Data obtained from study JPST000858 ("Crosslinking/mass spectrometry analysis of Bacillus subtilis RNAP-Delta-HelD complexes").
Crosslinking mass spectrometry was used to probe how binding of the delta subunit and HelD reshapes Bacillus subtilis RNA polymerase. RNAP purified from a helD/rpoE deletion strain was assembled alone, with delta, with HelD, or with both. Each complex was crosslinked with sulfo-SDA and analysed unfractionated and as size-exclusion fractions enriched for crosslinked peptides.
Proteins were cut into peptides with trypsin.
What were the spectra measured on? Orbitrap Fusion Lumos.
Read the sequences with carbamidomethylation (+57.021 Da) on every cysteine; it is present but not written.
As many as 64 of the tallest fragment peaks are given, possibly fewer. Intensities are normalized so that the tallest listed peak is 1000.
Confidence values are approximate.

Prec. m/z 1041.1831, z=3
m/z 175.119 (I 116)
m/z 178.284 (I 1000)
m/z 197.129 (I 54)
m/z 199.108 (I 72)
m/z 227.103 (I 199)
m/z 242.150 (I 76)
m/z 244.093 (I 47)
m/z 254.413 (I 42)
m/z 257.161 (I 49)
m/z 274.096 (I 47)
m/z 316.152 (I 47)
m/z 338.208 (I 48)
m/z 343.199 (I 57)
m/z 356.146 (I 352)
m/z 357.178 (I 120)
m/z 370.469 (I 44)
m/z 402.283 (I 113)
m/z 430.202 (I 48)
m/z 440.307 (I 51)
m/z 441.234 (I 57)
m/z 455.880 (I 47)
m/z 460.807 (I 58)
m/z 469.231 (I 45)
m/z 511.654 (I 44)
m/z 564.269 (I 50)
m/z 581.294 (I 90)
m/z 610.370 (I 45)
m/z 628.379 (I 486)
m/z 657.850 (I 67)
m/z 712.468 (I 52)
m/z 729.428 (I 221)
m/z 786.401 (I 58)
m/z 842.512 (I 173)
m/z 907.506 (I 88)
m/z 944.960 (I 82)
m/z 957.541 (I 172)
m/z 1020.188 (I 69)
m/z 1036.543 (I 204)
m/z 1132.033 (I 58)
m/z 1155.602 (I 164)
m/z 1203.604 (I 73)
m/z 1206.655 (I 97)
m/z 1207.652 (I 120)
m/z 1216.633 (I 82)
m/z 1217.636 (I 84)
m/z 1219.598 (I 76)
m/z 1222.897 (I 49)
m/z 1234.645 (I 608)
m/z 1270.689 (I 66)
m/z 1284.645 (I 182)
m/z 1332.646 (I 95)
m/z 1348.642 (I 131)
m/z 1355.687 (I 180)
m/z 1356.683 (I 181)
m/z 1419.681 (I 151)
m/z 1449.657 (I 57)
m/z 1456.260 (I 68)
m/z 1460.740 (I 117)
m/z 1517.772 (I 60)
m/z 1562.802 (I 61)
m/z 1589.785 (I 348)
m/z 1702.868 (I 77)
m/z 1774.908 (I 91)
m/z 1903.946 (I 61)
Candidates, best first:
* (-17.03)-QLLQDLGREPTPEEIAEDM(+15.99)DLTPEKVR: confident, 99%
Modifications: cyclisation to pyroglutamate on the N-terminus and oxidation on M19
Theoretical neutral mass: 3120.5285 Da
Matched intensity: 68%
Precursor neutral mass: 3120.527 Da
Explained peaks:
1234.65 b11
628.38 y5
356.15 int(PEE)
1589.79 b14
729.43 y6
1036.54 b9
227.10 int(EP)
1284.65 y11-CH4SO
1356.68 y12-CH4SO 13C
1355.69 y12-CH4SO
842.51 y7
957.54 y8
1155.60 y10-CH4SO
1419.68 y12
1348.64 y11
357.18 int(LQD)
1207.65 a11 13C
1460.74 b13
175.12 y1
402.28 y3
1206.66 a11
581.29 b5
907.51 b8
1217.64 b11-H2O 13C
1216.63 b11-H2O
1702.87 b15
242.15 int(LQ)
1219.60 y10
199.11 int(PT)
441.23 int(LTPE)
197.13 a2
564.27 b5-NH3
257.16 y2-NH3
338.21 b3
244.09 int(QD)
610.37 y5-H2O
469.23 int(PEEI)